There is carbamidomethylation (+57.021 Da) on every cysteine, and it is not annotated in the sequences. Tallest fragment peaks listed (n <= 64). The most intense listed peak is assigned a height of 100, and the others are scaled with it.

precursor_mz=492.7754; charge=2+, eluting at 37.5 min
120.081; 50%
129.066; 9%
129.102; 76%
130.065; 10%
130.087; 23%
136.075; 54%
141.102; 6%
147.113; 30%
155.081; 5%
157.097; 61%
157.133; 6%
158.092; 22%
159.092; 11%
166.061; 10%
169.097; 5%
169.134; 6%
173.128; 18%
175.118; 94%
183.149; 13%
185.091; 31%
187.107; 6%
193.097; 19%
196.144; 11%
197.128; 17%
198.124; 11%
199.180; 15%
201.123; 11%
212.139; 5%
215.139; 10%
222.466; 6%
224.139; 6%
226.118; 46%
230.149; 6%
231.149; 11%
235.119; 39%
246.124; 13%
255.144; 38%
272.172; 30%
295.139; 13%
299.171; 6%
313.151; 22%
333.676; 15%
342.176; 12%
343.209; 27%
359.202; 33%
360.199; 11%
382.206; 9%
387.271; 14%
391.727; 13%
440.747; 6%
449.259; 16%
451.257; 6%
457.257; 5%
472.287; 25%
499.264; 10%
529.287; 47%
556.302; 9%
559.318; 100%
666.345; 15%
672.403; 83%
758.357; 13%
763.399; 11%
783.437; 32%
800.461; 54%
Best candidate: SPQLSLSPR
Reliability: high, 99%
Precursor error: -3.8 ppm; Intensity explained: 53%; Backbone bonds with an ion: 8 of 8; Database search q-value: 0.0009; Protein: Protein Wiz (Wiz, O88286); Residues whose order the peaks leave open: none
What each peak is: y1 (175.118) | y2 (272.172) | y3 (359.202) | y4 (472.287) | y5 (559.318) | y6 (672.403) | y7 (800.461) | y8(2+) (449.259) | b2 (185.091) | b3 (313.151) | y1-NH3 (158.092) | y2-NH3 (255.144) | y3-NH3 (342.176) | y7-NH3 (783.437) | y7-H2O(2+) (391.727) | y8-NH3(2+) (440.747) | b3-H2O (295.139) | a2 (157.097) | LS-CO internal (173.128) | PQ-CO internal (198.124) | LS internal (201.123) | PQ internal (226.118)

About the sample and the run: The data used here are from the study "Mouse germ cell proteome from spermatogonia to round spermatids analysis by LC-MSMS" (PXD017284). The biological source of the sample is Mus musculus. Experimental condition: material: male germ cells; fraction: fraction 4. Enzyme used for proteolysis: trypsin. How were the spectra acquired? On Q Exactive HF, using HCD.